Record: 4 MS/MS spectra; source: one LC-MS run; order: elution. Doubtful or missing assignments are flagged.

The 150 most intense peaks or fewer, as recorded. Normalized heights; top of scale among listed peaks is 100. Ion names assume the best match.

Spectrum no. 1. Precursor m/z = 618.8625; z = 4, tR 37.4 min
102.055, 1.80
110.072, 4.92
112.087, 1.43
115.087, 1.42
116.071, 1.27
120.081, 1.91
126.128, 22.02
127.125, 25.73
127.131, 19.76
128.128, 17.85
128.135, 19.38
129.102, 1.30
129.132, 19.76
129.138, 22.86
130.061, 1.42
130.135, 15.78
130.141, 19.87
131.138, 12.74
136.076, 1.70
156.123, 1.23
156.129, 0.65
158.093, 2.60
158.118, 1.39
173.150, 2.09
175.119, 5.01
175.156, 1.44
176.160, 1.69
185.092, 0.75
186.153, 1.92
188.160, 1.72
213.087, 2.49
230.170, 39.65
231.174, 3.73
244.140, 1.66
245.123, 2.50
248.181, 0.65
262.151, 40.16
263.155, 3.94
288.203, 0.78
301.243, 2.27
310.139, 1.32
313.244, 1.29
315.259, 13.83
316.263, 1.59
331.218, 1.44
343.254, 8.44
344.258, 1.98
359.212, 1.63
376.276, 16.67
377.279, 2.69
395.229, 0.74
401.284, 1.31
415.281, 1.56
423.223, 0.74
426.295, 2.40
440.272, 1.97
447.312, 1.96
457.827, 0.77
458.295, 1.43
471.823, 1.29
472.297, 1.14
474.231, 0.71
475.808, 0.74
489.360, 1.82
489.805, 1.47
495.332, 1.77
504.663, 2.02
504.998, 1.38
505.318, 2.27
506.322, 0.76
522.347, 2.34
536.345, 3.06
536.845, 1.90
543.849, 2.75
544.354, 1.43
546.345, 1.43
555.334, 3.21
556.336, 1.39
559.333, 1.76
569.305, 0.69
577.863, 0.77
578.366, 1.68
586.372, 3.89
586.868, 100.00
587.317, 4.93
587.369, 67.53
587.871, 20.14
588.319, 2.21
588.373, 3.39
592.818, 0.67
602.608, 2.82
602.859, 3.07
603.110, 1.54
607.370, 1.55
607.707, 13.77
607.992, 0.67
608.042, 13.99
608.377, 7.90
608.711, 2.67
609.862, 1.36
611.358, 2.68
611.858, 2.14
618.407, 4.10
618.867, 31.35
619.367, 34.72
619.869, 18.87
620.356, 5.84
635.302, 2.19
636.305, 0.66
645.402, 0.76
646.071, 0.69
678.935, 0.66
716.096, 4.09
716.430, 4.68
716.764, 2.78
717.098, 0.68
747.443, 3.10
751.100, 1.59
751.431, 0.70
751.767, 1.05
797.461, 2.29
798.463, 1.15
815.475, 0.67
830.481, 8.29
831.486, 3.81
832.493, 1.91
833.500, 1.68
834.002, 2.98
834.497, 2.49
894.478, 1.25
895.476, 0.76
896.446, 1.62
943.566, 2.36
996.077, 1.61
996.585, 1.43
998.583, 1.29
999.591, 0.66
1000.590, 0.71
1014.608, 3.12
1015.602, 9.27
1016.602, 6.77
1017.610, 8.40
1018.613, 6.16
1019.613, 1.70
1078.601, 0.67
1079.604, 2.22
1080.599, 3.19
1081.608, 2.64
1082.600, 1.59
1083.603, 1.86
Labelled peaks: [(175.119, "y1 +R"), (262.151, "y2 +S"), (474.231, "y4 +PD"), (587.317, "y5 +I"), (896.446, "y8 +PPD"), (359.212, "b1 +[TMT6plex]-E"), (472.297, "b2 +I"), (415.281, "b3^2 +K[TMT6plex]"), (471.823, "b4^2 +L"), (536.345, "b5^2 +E"), (609.862, "b6^2 +M[Oxidation]"), (158.093, "y1-NH3"), (244.140, "y2-H2O"), (245.123, "y2-NH3"), (569.305, "y5-H2O"), (331.218, "a1"), (602.608, "precursor-CH4SO^4"), (102.055, "Imm-E"), (112.087, "Imm-R-NH3"), (230.170, "intact tag"), (126.128, "reporter"), (127.125, "reporter"), (127.131, "reporter"), (128.128, "reporter"), (128.135, "reporter"), (129.132, "reporter"), (129.138, "reporter"), (130.135, "reporter"), (130.141, "reporter"), (131.138, "reporter"), (231.174, "intact tag isotope"), (263.155, "y2 isotope"), (536.845, "b5^2 isotope"), (588.319, "y5 isotope"), (602.859, "precursor-CH4SO^4 isotope"), (603.110, "precursor-CH4SO^4 2nd isotope")]
Likeliest peptide: [TMT6plex]-EIK[TMT6plex]LEM[Oxidation]K[TMT6plex]PPDIPDSR isolated at M+1 (99%)
Calculated monoisotopic mass: 2470.4074 Da
Backbone bonds with an ion: 11 of 14
Order taken from the database: P8-D10, P12-D13

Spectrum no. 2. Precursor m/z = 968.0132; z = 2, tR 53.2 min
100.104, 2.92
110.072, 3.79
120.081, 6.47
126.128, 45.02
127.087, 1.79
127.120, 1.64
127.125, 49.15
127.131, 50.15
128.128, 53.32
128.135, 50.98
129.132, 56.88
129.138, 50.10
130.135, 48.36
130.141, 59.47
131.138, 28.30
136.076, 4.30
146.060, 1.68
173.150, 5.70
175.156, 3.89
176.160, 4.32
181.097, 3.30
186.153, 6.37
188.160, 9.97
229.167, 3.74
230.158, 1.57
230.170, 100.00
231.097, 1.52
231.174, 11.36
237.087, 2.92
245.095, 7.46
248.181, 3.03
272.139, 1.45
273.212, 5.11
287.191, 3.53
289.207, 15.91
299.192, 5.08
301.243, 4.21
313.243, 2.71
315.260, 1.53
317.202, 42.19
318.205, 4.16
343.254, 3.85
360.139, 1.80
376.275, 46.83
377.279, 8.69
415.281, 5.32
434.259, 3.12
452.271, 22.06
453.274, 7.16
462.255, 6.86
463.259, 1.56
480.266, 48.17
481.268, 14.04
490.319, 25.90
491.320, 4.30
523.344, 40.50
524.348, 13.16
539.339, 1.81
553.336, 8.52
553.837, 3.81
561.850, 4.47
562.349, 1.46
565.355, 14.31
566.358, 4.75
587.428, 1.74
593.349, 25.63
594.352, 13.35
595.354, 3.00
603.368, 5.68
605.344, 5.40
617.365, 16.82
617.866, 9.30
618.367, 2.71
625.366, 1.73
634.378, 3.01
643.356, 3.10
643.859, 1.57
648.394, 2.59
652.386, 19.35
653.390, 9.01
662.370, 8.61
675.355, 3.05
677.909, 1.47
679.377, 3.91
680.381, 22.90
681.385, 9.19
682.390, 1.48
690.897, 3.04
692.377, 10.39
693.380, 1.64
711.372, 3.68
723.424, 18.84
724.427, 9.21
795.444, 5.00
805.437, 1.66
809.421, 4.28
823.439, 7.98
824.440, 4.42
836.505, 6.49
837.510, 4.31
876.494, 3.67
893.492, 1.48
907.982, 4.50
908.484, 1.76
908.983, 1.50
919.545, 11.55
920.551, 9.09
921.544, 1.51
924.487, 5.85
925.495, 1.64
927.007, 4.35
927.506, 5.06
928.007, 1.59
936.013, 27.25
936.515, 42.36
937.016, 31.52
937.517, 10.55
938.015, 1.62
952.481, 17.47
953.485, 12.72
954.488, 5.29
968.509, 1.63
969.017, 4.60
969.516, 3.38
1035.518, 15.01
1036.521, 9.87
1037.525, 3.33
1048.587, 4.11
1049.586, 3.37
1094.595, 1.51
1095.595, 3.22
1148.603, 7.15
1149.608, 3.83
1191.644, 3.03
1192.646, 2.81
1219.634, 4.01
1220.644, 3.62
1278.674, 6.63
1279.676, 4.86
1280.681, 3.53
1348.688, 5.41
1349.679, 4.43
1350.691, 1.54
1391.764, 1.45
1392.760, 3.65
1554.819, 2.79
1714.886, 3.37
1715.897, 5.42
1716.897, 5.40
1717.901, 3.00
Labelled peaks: [(376.275, "y1 +K[TMT6plex]"), (523.344, "y2 +F"), (652.386, "y3 +E"), (723.424, "y4 +A"), (836.505, "y5 +I"), (317.202, "b1 +[TMT6plex]-S"), (480.266, "b2 +Y"), (593.349, "b3 +L"), (680.381, "b4 +S"), (823.439, "b5 +E[Methyl]"), (952.481, "b6 +E"), (634.378, "y3-H2O"), (919.545, "y6-CH4SO"), (1048.587, "y7-CH4SO"), (1191.644, "y8-CH4SO"), (1278.674, "y9-CH4SO"), (1391.764, "y10-CH4SO"), (1554.819, "y11-CH4SO"), (462.255, "b2-H2O"), (662.370, "b4-H2O"), (1035.518, "b7-CH4SO"), (1148.603, "b8-CH4SO"), (1219.634, "b9-CH4SO"), (1348.688, "b10-CH4SO"), (289.207, "a1"), (452.271, "a2"), (565.355, "a3"), (795.444, "a5"), (924.487, "a6"), (936.013, "precursor-CH4SO^2"), (231.097, "internal SE[Methyl]"), (360.139, "internal SE[Methyl]E"), (120.081, "Imm-F"), (136.076, "Imm-Y"), (230.170, "intact tag"), (126.128, "reporter"), (127.120, "reporter"), (127.125, "reporter"), (127.131, "reporter"), (128.128, "reporter"), (128.135, "reporter"), (129.132, "reporter"), (129.138, "reporter"), (130.135, "reporter"), (130.141, "reporter"), (131.138, "reporter"), (231.174, "intact tag isotope"), (318.205, "b1 isotope"), (377.279, "y1 isotope"), (453.274, "a2 isotope"), (463.259, "b2-H2O isotope"), (481.268, "b2 isotope"), (524.348, "y2 isotope"), (566.358, "a3 isotope"), (594.352, "b3 isotope"), (595.354, "b3 2nd isotope"), (653.390, "y3 isotope"), (681.385, "b4 isotope"), (682.390, "b4 2nd isotope"), (724.427, "y4 isotope"), (824.440, "b5 isotope"), (837.510, "y5 isotope"), (920.551, "y6-CH4SO isotope"), (925.495, "a6 isotope"), (936.515, "precursor-CH4SO^2 isotope"), (937.016, "precursor-CH4SO^2 2nd isotope"), (937.517, "precursor-CH4SO^2 3rd isotope"), (953.485, "b6 isotope"), (954.488, "b6 2nd isotope"), (1036.521, "b7-CH4SO isotope"), (1037.525, "b7-CH4SO 2nd isotope"), (1049.586, "y7-CH4SO isotope"), (1149.608, "b8-CH4SO isotope"), (1192.646, "y8-CH4SO isotope"), (1220.644, "b9-CH4SO isotope"), (1279.676, "y9-CH4SO isotope"), (1280.681, "y9-CH4SO 2nd isotope")]
Likeliest peptide: [TMT6plex]-SYLSE[Methyl]EM[Oxidation]IAEFK[TMT6plex] (80%); [TMT6plex]-SYLSEE[Methyl]M[Oxidation]IAEFK[TMT6plex] (10%)

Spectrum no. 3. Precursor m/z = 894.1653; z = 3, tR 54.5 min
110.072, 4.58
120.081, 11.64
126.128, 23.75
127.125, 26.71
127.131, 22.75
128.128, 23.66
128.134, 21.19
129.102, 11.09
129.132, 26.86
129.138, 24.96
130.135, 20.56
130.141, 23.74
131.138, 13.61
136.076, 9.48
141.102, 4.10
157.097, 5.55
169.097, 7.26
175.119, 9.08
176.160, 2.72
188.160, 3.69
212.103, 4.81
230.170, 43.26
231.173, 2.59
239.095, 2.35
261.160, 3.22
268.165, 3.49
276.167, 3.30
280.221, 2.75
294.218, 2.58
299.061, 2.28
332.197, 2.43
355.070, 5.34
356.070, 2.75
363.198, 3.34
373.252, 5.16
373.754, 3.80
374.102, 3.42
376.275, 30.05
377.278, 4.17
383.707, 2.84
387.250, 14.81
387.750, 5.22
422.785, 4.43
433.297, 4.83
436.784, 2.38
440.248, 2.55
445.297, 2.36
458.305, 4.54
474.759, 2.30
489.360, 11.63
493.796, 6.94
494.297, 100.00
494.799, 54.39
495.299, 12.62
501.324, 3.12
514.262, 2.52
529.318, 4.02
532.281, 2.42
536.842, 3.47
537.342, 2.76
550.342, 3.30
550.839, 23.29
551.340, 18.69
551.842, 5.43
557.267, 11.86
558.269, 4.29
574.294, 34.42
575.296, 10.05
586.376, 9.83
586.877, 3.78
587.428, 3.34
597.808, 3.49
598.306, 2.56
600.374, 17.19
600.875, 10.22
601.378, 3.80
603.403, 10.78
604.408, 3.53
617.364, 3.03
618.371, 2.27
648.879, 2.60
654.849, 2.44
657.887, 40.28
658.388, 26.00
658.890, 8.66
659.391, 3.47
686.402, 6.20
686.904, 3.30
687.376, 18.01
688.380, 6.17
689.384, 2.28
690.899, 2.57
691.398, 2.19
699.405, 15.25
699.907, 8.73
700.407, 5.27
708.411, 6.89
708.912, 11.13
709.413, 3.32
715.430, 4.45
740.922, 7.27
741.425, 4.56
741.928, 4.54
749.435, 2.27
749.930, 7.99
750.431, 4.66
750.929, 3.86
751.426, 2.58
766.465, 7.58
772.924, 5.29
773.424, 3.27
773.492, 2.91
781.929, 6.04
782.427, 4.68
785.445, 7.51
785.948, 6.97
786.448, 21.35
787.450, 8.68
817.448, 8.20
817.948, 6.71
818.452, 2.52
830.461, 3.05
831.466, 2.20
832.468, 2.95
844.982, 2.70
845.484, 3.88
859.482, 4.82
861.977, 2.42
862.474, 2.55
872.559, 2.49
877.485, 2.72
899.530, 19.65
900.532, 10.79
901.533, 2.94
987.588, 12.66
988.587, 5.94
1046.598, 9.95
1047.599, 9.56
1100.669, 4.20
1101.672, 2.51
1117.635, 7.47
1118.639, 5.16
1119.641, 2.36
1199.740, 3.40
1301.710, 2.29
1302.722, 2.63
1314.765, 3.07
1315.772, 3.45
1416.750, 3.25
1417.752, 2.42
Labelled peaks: [(175.119, "y1 +R"), (276.167, "y2 +T"), (363.198, "y3 +S"), (574.294, "y5 +PN"), (687.376, "y6 +I"), (786.448, "y7 +V"), (899.530, "y8 +L"), (1046.598, "y9 +F"), (1117.635, "y10 +A"), (587.428, "b1 +[TMT6plex]-K[TMT6plex]"), (294.218, "b1^2"), (773.492, "b3 +GQ[Deamidated]"), (387.250, "b3^2"), (872.559, "b4 +V"), (436.784, "b4^2"), (987.588, "b5 +D"), (494.297, "b5^2"), (1100.669, "b6 +L"), (550.839, "b6^2"), (1199.740, "b7 +V"), (600.374, "b7^2"), (1314.765, "b8 +D"), (657.887, "b8^2"), (708.411, "b9^2 +T"), (781.929, "b10^2 +M[Oxidation]"), (817.448, "b11^2 +A"), (557.267, "y5-NH3"), (1416.750, "y13-CH4SO"), (648.879, "b8-H2O^2"), (699.405, "b9-H2O^2"), (772.924, "b10-H2O^2"), (212.103, "internal PN"), (261.160, "internal FL"), (332.197, "internal AFL"), (120.081, "Imm-F"), (230.170, "intact tag"), (126.128, "reporter"), (127.125, "reporter"), (127.131, "reporter"), (128.128, "reporter"), (128.134, "reporter"), (129.132, "reporter"), (129.138, "reporter"), (130.135, "reporter"), (130.141, "reporter"), (131.138, "reporter"), (231.173, "intact tag isotope"), (387.750, "b3^2 isotope"), (494.799, "b5^2 isotope"), (495.299, "b5^2 2nd isotope"), (551.340, "b6^2 isotope"), (551.842, "b6^2 2nd isotope"), (558.269, "y5-NH3 isotope"), (575.296, "y5 isotope"), (600.875, "b7^2 isotope"), (601.378, "b7^2 2nd isotope"), (658.388, "b8^2 isotope"), (658.890, "b8^2 2nd isotope"), (659.391, "b8^2 3rd isotope"), (688.380, "y6 isotope"), (689.384, "y6 2nd isotope"), (699.907, "b9-H2O^2 isotope"), (700.407, "b9-H2O^2 2nd isotope"), (708.912, "b9^2 isotope"), (709.413, "b9^2 2nd isotope"), (773.424, "b10-H2O^2 isotope"), (782.427, "b10^2 isotope"), (787.450, "y7 isotope"), (817.948, "b11^2 isotope"), (818.452, "b11^2 2nd isotope"), (900.532, "y8 isotope"), (901.533, "y8 2nd isotope"), (988.587, "b5 isotope"), (1047.599, "y9 isotope"), (1101.672, "b6 isotope"), (1118.639, "y10 isotope"), (1119.641, "y10 2nd isotope"), (1315.772, "b8 isotope"), (1417.752, "y13-CH4SO isotope")]
Likeliest peptide: [TMT6plex]-K[TMT6plex]GQ[Deamidated]VDLVDTM[Oxidation]AFLVIPNSTR isolated at M+1 (90%)
Calculated monoisotopic mass: 2678.4719 Da
Backbone bonds with an ion: 17 of 19
Order taken from the database: G2-Q3, P16-N17

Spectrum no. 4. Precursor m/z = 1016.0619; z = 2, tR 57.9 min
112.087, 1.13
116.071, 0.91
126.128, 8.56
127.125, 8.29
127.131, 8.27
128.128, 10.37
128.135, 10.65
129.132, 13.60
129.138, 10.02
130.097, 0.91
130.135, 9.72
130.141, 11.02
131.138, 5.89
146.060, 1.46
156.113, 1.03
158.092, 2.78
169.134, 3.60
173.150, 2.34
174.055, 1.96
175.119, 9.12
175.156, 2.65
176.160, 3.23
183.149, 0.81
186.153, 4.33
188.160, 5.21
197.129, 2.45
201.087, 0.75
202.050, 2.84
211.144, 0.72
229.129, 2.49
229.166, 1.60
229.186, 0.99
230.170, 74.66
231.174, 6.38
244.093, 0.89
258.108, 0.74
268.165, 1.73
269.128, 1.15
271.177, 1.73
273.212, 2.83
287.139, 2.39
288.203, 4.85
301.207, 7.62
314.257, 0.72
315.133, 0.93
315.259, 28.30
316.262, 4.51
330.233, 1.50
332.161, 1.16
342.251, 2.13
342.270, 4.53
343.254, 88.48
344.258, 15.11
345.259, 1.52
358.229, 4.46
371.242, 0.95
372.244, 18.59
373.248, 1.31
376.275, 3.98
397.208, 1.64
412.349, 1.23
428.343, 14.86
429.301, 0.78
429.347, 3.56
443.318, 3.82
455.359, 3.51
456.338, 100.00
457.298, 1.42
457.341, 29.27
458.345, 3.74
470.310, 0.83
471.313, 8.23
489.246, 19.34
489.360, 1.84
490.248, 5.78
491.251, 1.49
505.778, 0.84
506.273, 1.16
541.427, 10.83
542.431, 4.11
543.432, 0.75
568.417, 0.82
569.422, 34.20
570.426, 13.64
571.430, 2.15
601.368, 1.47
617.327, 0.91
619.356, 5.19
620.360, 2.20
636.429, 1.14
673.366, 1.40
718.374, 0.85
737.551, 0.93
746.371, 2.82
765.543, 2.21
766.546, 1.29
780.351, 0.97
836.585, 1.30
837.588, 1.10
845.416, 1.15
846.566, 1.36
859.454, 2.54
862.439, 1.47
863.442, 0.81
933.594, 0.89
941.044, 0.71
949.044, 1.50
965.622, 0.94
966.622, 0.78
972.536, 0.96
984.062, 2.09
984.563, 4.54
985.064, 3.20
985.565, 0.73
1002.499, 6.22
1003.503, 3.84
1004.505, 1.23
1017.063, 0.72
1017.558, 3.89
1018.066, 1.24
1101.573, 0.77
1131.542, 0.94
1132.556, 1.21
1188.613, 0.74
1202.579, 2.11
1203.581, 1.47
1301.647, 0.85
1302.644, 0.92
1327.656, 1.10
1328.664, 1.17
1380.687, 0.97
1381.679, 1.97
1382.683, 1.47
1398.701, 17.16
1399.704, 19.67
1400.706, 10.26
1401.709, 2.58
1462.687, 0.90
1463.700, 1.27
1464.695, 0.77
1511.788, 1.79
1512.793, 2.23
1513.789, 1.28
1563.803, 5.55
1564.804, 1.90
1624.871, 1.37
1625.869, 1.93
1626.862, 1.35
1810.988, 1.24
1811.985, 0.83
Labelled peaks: [(175.119, "y1 +R"), (288.203, "y2 +L"), (506.273, "y3 +W[Dioxidation]"), (619.356, "y4 +I"), (862.439, "y6 +NE"), (1462.687, "y12"), (343.254, "b1 +[TMT6plex]-L"), (456.338, "b2 +L"), (569.422, "b3 +I"), (765.543, "b5 +PV"), (836.585, "b6 +A"), (965.622, "b7 +E"), (158.092, "y1-NH3"), (271.177, "y2-NH3"), (489.246, "y3-NH3"), (845.416, "y6-NH3"), (1002.499, "y8-CH4SO"), (1131.542, "y9-CH4SO"), (1202.579, "y10-CH4SO"), (1301.647, "y11-CH4SO"), (1398.701, "y12-CH4SO"), (1511.788, "y13-CH4SO"), (1624.871, "y14-CH4SO"), (315.259, "a1"), (428.343, "a2"), (541.427, "a3"), (737.551, "a5"), (984.062, "precursor-CH4SO^2"), (169.134, "internal PV-CO"), (183.149, "internal IP-CO"), (197.129, "internal PV"), (201.087, "internal AE"), (211.144, "internal IP"), (244.093, "internal NE"), (258.108, "internal AEG"), (268.165, "internal PVA"), (332.161, "internal IW[Dioxidation]"), (397.208, "internal PVAE"), (112.087, "Imm-R-NH3"), (230.170, "intact tag"), (126.128, "reporter"), (127.125, "reporter"), (127.131, "reporter"), (128.128, "reporter"), (128.135, "reporter"), (129.132, "reporter"), (129.138, "reporter"), (130.135, "reporter"), (130.141, "reporter"), (131.138, "reporter"), (231.174, "intact tag isotope"), (316.262, "a1 isotope"), (344.258, "b1 isotope"), (345.259, "b1 2nd isotope"), (429.347, "a2 isotope"), (457.341, "b2 isotope"), (458.345, "b2 2nd isotope"), (490.248, "y3-NH3 isotope"), (491.251, "y3-NH3 2nd isotope"), (542.431, "a3 isotope"), (543.432, "a3 2nd isotope"), (570.426, "b3 isotope"), (571.430, "b3 2nd isotope"), (620.360, "y4 isotope"), (766.546, "b5 isotope"), (837.588, "b6 isotope"), (863.442, "y6 isotope"), (966.622, "b7 isotope"), (984.563, "precursor-CH4SO^2 isotope"), (985.064, "precursor-CH4SO^2 2nd isotope"), (985.565, "precursor-CH4SO^2 3rd isotope"), (1003.503, "y8-CH4SO isotope"), (1004.505, "y8-CH4SO 2nd isotope"), (1203.581, "y10-CH4SO isotope"), (1302.644, "y11-CH4SO isotope"), (1399.704, "y12-CH4SO isotope"), (1400.706, "y12-CH4SO 2nd isotope"), (1401.709, "y12-CH4SO 3rd isotope"), (1463.700, "y12 isotope"), (1464.695, "y12 2nd isotope"), (1512.793, "y13-CH4SO isotope"), (1513.789, "y13-CH4SO 2nd isotope"), (1625.869, "y14-CH4SO isotope"), (1626.862, "y14-CH4SO 2nd isotope")]
Likeliest peptide: [TMT6plex]-LLIPVAEGM[Oxidation]NEIW[Dioxidation]LR (90%)
Calculated monoisotopic mass: 2030.1073 Da
Backbone bonds with an ion: 11 of 14
Order taken from the database: P4-V5, G8-M9, N10-E11

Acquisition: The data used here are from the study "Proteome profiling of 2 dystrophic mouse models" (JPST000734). The sample comes from Mus musculus. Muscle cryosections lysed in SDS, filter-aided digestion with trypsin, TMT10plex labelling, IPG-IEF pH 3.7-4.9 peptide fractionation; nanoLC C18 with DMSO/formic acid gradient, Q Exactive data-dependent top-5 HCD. Enzyme used for proteolysis: trypsin. Instrument: Q Exactive (fragmentation by HCD).